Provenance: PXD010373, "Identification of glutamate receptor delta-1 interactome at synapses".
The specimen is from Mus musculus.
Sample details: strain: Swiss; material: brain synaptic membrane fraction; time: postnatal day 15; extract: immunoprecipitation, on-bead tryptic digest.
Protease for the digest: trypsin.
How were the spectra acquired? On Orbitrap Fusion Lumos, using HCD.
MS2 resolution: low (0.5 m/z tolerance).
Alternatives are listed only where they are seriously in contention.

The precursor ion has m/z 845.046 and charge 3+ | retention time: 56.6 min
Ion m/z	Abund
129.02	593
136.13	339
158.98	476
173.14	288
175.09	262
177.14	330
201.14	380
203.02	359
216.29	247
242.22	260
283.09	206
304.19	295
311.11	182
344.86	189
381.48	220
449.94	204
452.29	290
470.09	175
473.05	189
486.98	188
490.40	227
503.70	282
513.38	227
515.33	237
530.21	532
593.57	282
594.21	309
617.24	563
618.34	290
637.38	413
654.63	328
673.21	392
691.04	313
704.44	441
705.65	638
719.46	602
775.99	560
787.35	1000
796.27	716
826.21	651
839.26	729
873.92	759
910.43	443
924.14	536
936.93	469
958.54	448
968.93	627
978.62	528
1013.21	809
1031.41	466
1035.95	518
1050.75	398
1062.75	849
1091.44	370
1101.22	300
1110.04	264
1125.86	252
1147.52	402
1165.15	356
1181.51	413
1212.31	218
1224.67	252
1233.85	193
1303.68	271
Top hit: AEDFDHVSRESYYFGLSPEER
Match probability: 99%
Cleavages seen: 12 of 20 | Species: Mus musculus | Measured neutral mass: 2532.116 Da | Residues the ladder does not order: A1-E2, D3-F4, V7-E10, Y12-F14, G15-L16
Ion assignments:
Imm-Y: 136.13
a2: 173.14
y1: 175.09
b2: 201.14
y2: 304.19
y4: 530.21
b10^2: 594.21
y5: 617.24
y5+i: 618.34
b11^2: 637.38
y17^3: 691.04
y7: 787.35
prec-H2O^3: 839.26
b14^2: 873.92
y15^2: 910.43
y16^2: 978.62
y17^2: 1035.95
b18^2: 1050.75